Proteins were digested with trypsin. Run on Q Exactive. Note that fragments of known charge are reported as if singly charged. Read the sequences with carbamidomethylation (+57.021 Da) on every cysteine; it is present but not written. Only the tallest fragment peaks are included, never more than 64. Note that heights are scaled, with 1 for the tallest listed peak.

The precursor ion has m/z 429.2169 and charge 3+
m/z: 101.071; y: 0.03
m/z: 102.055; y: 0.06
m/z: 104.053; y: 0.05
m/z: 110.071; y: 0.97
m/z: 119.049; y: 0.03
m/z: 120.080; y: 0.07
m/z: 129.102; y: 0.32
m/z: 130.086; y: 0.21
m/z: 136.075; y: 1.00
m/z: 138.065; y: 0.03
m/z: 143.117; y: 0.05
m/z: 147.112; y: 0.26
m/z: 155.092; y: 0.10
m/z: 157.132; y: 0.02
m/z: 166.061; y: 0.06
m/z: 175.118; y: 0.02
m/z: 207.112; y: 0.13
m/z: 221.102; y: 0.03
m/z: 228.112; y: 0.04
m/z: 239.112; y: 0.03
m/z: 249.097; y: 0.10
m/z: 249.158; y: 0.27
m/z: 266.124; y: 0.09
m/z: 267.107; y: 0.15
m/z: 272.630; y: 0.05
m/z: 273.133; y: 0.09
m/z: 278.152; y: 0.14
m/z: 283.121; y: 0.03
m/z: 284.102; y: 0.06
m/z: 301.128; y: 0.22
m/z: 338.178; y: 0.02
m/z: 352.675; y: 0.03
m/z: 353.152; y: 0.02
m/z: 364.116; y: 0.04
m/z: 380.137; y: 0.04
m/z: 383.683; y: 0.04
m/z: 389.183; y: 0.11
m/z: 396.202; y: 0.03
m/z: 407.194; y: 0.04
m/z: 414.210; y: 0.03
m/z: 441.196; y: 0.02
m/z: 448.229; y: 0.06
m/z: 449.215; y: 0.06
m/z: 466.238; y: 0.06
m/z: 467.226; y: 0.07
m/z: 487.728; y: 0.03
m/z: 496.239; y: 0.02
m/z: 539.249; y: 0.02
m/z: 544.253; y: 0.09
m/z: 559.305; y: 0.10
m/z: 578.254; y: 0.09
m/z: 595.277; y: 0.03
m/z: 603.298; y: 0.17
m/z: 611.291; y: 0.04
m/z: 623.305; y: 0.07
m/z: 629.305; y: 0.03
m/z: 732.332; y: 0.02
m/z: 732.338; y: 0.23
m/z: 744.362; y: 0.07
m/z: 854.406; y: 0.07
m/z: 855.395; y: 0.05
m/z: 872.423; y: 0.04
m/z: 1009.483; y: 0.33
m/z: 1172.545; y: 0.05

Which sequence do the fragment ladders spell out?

Taking the precursor at m/z 429.2169 with its charge of 3+, we get a neutral mass of 1284.629 Da.

From the C-terminus, the y series, with water plus one proton (19.018) as its origin:
y1 147.112: +128.094 = K
y2 278.152: +131.040 = M
y3 407.194: +129.042 = E
y4 544.253: +137.059 = H
y6 744.362: +200.109 = a gap consistent with L/I + S, or T + V
y7 872.423: +128.061 = Q
y8 1009.483: +137.060 = H
y9 1172.545: +163.062 = Y
Whole peptide (MH+) minus the last y ion: 113.09 = L/I

b series, N-terminal end first, starting from the mass of a proton (1.007):
b? 414.210: +413.203 = an unassigned stretch
b? 629.305: +215.095 = a gap consistent with N + T, or Q + S

From b 629.305, y 744.362 and the neutral mass: 87.02 = S
From b 629.305, y 544.253 and the neutral mass: 113.09 = L/I

The peptide comes out as LYHQSIHEMK, calculated mass 1284.628 Da. Telling L from I takes more than these masses.

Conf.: 99%
Peak assignments: 147.112 (y1 +K), 278.152 (y2 +M), 407.194 (y3 +E), 544.253 (y4 +H), 272.630 (y4(2+)), 744.362 (y6 +SI), 872.423 (y7 +Q), 1009.483 (y8 +H), 1172.545 (y9 +Y), 414.210 (b3 +LYH), 629.305 (b5 +QS), 129.102 (y1-H2O), 130.086 (y1-NH3), 389.183 (y3-H2O), 854.406 (y7-H2O), 855.395 (y7-NH3), 396.202 (b3-H2O), 611.291 (b5-H2O), 249.158 (a2), 239.112 (internal HE-CO), 249.097 (internal HE-H2O), 266.124 (internal HQ), 267.107 (internal HE), 273.133 (internal YH-CO), 301.128 (internal YH), 338.178 (internal SIH), 353.152 (internal HQS), 466.238 (internal HQSI), 101.071 (imm(Q)), 102.055 (imm(E)), 104.053 (imm(M)), 110.071 (imm(H)), 136.075 (imm(Y))